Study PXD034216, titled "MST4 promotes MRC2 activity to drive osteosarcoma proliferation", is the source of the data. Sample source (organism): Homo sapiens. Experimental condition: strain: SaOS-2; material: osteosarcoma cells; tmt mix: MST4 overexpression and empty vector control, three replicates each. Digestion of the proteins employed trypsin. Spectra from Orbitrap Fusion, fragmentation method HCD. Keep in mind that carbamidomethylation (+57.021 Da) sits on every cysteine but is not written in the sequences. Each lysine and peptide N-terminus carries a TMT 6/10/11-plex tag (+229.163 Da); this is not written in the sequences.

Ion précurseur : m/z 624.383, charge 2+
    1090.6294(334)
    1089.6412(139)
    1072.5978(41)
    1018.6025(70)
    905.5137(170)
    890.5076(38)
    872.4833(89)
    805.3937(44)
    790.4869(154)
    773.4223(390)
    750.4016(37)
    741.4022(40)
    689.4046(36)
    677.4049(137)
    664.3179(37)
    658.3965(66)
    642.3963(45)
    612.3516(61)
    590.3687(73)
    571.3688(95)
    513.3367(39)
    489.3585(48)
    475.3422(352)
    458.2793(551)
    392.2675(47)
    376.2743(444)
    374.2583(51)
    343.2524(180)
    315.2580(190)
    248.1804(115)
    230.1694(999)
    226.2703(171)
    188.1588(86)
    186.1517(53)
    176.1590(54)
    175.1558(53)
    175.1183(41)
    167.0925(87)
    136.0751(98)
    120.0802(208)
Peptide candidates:
* IDISN(deam)VK [0.50]
* LDISN(deam)VK [0.50]
Measured neutral mass: 1246.751 Da
Fragment ions for the first candidate: 230.1694: intact tag | 458.2793: b(2) | 376.2743: y(1) | 773.4223: b(5) | 475.3422: y(2) | 315.2580: a(1) | 343.2524: b(1) | 905.5137: y(6) | 790.4869: y(5) | 677.4049: y(4) | 571.3688: b(3) | 872.4833: b(6) | 590.3687: y(3) | 658.3965: b(4)